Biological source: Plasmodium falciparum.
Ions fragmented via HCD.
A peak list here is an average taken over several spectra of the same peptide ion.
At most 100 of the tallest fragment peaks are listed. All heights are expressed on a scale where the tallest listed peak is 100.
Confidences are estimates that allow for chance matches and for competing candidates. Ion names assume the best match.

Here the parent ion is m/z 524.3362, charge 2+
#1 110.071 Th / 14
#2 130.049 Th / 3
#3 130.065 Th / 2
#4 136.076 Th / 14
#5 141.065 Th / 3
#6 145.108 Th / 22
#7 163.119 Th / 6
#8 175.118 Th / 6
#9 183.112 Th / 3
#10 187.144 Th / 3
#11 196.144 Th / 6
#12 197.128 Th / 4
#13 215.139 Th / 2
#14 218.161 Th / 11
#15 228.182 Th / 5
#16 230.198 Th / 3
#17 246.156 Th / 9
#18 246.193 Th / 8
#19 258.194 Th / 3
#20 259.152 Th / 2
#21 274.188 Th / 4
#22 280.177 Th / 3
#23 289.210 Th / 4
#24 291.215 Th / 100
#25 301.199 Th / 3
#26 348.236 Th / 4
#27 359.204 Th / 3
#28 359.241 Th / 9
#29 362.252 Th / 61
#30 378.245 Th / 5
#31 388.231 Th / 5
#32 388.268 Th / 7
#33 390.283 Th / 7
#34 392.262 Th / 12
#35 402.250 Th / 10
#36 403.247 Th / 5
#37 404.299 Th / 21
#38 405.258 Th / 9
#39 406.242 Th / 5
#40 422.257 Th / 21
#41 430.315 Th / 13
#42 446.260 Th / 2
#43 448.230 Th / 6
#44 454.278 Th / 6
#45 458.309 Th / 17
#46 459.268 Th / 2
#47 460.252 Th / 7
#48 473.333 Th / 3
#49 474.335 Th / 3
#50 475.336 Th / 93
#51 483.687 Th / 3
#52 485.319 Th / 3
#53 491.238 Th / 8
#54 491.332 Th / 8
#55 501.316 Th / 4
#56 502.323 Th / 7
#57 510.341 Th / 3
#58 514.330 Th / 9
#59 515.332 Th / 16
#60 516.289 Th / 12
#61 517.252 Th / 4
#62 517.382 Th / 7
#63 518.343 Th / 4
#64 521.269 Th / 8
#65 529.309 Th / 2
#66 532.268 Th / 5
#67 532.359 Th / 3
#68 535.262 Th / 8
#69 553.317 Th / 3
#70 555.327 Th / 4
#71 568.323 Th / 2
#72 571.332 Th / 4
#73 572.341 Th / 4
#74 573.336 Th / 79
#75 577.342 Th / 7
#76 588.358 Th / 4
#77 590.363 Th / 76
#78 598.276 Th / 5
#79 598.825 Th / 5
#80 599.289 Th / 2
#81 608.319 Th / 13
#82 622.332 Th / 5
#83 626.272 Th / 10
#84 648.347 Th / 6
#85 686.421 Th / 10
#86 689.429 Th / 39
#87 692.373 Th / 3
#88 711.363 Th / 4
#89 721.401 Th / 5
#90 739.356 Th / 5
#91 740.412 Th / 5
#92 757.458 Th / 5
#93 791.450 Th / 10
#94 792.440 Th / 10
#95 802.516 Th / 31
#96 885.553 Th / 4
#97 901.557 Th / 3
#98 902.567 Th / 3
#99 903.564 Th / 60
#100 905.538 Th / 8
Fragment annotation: 145.108 is whole tag | 218.161 is a1 | 246.156 is b1 | 274.188 is y1-NH3 | 291.215 is y1 | 359.241 is b2 | 362.252 is y2 | 430.315 is a3 | 458.309 is b3 | 475.336 is y3 | 515.332 is precursor-H2O^2 | 555.327 is b4-H2O | 573.336 is b4 | 590.363 is y4 | 686.421 is b5 | 689.429 is y5 | 757.458 is b6 | 802.516 is y6
Call: [+144.1021]-TLVDIAK[+144.1021]
Reliability: almost certain
Calculated mass: 1046.6579 Da | Explained intensity: 53% | Order taken from the database: none